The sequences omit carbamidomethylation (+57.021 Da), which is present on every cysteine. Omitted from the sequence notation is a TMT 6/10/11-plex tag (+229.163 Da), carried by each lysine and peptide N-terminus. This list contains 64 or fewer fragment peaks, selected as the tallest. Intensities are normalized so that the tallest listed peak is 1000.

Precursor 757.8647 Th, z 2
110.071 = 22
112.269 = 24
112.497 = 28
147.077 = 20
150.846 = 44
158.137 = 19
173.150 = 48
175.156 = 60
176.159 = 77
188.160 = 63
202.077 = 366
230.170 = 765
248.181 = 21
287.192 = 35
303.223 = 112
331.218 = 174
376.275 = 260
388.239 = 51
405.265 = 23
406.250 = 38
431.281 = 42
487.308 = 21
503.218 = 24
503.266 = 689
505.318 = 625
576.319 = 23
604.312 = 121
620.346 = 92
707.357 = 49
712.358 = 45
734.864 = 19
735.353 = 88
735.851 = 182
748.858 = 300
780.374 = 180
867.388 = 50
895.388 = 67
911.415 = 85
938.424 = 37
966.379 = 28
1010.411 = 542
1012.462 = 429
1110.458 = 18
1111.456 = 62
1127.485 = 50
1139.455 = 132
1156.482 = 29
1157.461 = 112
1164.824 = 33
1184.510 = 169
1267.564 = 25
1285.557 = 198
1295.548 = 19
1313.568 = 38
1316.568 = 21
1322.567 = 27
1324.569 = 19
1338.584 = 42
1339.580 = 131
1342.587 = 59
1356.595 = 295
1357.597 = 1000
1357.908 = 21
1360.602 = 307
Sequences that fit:
#1 TGDTMCDEK (99%)
Mods: only the fixed ones
Formula: C55[13C]8H105N13[15N]2O23S2
Precursor error: -0.6 ppm
Cleavages seen: 8 of 8
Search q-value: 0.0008
Protein: Elongation factor G (fusA, A0A1Z3W7D5)
Observed mass: 1513.715 Da
Assignments: cleaved tag = 230.170, b3 = 503.266, y2 = 505.318, b7 = 1010.411, y6 = 1012.462, precursor-H2O++ = 748.858, y1 = 376.275, y4 = 780.374, b1 = 331.218, y8 = 1184.510, b8 = 1139.455, b4 = 604.312, a1 = 303.223, y3 = 620.346, b5 = 735.353, y5 = 911.415, b6 = 895.388, a8 = 1111.456, b2 = 388.239, y7 = 1127.485, a6 = 867.388, a5 = 707.357, a4 = 576.319, y2-H2O = 487.308, y7-NH3 = 1110.458

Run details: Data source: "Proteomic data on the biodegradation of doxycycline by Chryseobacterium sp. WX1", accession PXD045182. Organism: Chryseobacterium sp. P567. Recorded for this sample: strain: WX1; material: cells; time: 24 h; medium: doxycycline degradation medium. Digestion of the proteins employed trypsin. These are HCD spectra acquired on Orbitrap Exploris 480.